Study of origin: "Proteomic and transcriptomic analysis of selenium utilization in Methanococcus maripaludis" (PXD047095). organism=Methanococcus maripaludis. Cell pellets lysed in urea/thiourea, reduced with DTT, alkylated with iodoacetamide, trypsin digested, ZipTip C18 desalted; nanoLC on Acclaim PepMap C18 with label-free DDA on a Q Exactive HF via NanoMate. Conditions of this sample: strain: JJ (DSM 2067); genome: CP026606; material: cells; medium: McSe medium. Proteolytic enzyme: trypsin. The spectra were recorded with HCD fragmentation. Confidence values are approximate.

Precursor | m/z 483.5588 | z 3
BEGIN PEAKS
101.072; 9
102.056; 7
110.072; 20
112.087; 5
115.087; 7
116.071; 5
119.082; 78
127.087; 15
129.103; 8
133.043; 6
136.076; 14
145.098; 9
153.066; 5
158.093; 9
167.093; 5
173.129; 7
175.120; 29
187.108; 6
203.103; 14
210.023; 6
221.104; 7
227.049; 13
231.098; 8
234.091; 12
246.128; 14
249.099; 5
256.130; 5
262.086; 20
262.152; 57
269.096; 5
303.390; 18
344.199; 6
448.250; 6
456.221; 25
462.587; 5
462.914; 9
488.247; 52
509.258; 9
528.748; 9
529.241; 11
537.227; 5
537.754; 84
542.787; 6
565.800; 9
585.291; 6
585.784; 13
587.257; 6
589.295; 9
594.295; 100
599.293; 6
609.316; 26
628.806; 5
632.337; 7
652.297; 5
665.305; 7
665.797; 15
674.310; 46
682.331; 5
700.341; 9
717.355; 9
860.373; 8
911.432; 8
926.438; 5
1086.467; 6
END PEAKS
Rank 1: TC[+57.0215]LYH[+57.0215]QTPESR (fairly confident, 90%)
Mods: carbamidomethylation on C2 and carbamidomethylation on H5; Formula: C60H93N19O21S; Theoretical neutral mass: 1447.6514 Da; Error: +2.2 ppm; Intensity explained: 63%; Cleavages seen: 9 of 10; Protein: Transcription termination factor FttA (fttA, Q6LZD5); Position in protein: 194-204; Taxon: Methanococcus maripaludis; Precursor neutral mass: 1447.655 Da; Residues whose order the peaks leave open: P8-E9
Peaks accounted for:
y9^2: 594.295
y8^2: 537.754
y2: 262.152
y4: 488.247
y10^2: 674.310
y1: 175.120
y7^2: 456.221
b2: 262.086
immonium H: 110.072
y10-17^2: 665.797
immonium Y: 136.076
y9-17^2: 585.784
a2: 234.091
y8-17^2: 529.241
immonium Q: 101.072
y5: 589.295
y6: 717.355
y8-18^2: 528.748
y1-17: 158.093
y7: 911.432
b6: 860.373
immonium E: 102.056
y10-18^2: 665.305
int LYH[+57.0215]Q: 599.293
y9-18^2: 585.291
int YH[+57.0215]QT: 587.257
immonium C(cam): 133.043
immonium R-17: 112.087